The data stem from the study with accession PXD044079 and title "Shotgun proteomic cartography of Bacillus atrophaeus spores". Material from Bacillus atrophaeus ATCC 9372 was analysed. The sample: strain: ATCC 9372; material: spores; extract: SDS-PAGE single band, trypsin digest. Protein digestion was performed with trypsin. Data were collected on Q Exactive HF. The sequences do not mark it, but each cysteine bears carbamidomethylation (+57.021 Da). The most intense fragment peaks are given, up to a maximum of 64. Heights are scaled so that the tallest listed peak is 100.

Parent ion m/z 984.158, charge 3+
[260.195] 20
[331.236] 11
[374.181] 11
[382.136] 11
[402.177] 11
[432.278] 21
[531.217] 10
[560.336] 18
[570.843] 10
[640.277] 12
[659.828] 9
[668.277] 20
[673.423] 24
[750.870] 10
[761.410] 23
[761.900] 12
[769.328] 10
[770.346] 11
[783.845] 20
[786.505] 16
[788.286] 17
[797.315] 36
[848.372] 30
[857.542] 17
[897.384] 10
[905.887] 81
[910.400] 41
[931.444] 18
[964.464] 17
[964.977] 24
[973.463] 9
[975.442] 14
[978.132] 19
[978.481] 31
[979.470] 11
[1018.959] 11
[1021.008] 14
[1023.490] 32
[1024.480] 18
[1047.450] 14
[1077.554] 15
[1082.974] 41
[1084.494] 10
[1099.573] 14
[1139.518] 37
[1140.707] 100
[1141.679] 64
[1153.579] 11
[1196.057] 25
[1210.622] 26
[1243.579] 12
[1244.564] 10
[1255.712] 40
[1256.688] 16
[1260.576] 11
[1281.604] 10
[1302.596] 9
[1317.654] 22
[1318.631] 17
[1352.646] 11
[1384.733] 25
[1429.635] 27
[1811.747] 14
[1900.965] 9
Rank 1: SAGWEHEIIGYADHEDPWALIQTALK (high)
Formula: C135H196N34O41; Intensity explained: 61%; Bond coverage: 18 of 25; Observed mass: 2949.452 Da; Order taken from the database: S1-W4, G10-Y11, A12-D13, P17-W18, L25-K26
Annotated peaks: 260.195 = y(2), 331.236 = y(3), 432.278 = y(4), 560.336 = y(5), 673.423 = y(6), 786.505 = y(7), 857.542 = y(8), 570.843 = y(10)²⁺, 1255.712 = y(11), 1384.733 = y(12), 761.410 = y(13)²⁺, 964.464 = y(17)²⁺, 1021.008 = y(18)²⁺, 1077.554 = y(19)²⁺, 1210.622 = y(21)²⁺, 402.177 = b(4), 531.217 = b(5), 668.277 = b(6), 797.315 = b(7), 910.400 = b(8), 1023.490 = b(9), 1243.579 = b(11), 1429.635 = b(13), 783.845 = b(14)²⁺, 848.372 = b(15)²⁺, 905.887 = b(16)²⁺, 1047.450 = b(18)²⁺, 1082.974 = b(19)²⁺, 1139.518 = b(20)²⁺, 1196.057 = b(21)²⁺, 374.181 = a(4), 769.328 = a(7), 978.132 = prec-H2O³⁺, 978.481 = prec-NH3³⁺, 382.136 = int DHE